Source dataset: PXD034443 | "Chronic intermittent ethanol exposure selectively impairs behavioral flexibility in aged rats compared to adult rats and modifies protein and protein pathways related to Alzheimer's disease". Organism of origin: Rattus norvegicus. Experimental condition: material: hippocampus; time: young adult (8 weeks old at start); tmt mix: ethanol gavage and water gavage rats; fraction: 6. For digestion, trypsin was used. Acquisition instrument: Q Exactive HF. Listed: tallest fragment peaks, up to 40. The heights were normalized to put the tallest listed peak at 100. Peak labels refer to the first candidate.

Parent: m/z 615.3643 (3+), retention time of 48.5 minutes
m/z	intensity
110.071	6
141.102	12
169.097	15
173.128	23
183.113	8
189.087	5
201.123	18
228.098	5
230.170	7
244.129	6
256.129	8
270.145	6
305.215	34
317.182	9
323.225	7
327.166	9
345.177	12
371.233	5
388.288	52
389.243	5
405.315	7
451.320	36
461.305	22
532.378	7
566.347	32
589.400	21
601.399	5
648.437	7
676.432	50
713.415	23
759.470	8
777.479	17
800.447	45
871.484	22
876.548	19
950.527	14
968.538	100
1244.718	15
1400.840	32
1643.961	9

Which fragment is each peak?
m/z 451.320: y1 +K[TMTpro]
m/z 566.347: y2 +D
m/z 713.415: y3 +F
m/z 800.447: y4 +S
m/z 871.484: y5 +A
m/z 968.538: y6 +P
m/z 1400.840: y7 +K[TMTpro]
m/z 1643.961: y10 +SGV
m/z 201.123: b2 +VT
m/z 345.177: b4 +SG
m/z 876.548: b6 +VK[TMTpro]
m/z 950.527: y6-18
m/z 183.113: b2-18
m/z 270.145: b3-18
m/z 327.166: b4-18
m/z 173.128: a2
m/z 317.182: a4
m/z 141.102: PA-28 internal
m/z 169.097: PA internal
m/z 189.087: TS internal
m/z 244.129: SGV internal
m/z 256.129: PAS internal
m/z 532.378: VK[TMTpro] internal
m/z 589.400: GVK[TMTpro] internal
m/z 601.399: K[TMTpro]PA internal
m/z 676.432: SGVK[TMTpro] internal
m/z 305.215: intact tag

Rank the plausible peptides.
VTSGVK[TMTpro]PASFDK[TMTpro], 99%

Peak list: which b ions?
b2, b4 and b6.

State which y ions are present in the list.
y1, y2, y3, y4, y5, y6, y7 and y10.